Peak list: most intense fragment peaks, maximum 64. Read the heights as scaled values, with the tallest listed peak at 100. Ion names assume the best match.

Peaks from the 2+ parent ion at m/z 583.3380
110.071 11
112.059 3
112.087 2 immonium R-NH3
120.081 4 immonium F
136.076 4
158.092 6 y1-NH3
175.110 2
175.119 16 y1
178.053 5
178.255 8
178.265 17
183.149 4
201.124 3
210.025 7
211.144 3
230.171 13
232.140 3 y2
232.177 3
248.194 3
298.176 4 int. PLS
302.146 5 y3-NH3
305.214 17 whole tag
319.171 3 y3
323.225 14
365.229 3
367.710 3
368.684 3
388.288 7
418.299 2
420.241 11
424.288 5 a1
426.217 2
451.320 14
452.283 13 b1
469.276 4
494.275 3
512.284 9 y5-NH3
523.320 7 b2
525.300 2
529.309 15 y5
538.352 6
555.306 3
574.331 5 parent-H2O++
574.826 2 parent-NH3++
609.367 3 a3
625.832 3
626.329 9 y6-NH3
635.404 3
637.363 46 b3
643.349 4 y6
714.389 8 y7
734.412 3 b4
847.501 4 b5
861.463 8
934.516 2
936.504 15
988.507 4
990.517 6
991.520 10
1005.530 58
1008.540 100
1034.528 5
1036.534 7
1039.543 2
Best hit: [TMTpro]-FANPLSGR
Confidence: 0.99
Calculated mass: 1164.6576 Da
Explained intensity: 33%
Cleavages seen: 7 of 7
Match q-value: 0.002
Protein match: Myozenin-2 (Myoz2, Q9JJW5)
Residues: 222-229
Species: Mus musculus
Cleavage: one end was not made by the enzyme

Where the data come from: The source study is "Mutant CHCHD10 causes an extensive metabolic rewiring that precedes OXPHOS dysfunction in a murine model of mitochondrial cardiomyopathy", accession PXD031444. This one is from Mus musculus. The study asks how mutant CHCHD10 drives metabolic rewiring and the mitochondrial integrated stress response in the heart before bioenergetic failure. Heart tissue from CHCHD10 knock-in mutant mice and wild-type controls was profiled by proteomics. Conditions of this sample: material: heart. Proteins were proteolysed with trypsin. How were the spectra acquired? On Orbitrap Fusion Lumos, using HCD.